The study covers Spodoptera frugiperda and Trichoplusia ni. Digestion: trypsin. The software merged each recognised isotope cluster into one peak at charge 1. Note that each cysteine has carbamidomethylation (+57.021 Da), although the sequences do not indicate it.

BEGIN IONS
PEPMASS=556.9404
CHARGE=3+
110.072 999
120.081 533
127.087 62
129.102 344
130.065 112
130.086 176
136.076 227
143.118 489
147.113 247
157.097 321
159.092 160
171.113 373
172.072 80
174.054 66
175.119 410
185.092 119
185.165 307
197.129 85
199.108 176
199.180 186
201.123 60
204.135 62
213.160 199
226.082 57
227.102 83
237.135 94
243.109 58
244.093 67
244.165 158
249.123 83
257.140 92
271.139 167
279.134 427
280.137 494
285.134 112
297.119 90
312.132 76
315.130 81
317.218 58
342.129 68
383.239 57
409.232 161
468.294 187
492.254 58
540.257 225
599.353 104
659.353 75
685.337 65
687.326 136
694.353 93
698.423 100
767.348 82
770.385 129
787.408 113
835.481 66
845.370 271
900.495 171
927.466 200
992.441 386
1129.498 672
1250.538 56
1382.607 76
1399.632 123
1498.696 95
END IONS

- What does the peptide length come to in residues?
  Number of residues: 14.

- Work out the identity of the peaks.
  H immonium 110.072 | y8 1129.498 | F immonium 120.081 | a2 143.118 | y1 175.119 | y7 992.441 | b2 171.113 | GV-CO internal 129.102 | GV internal 157.097 | y6 845.370 | VNG internal 271.139 | y3 409.232 | y11 1399.632 | HF internal 285.134 | y12 1498.696 | VH internal 237.135 | HF-CO internal 257.140 | NG internal 172.072 | y11-NH3 1382.607 | y5 685.337

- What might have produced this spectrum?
  VAVNGVHFCEFPHR, probability 0.99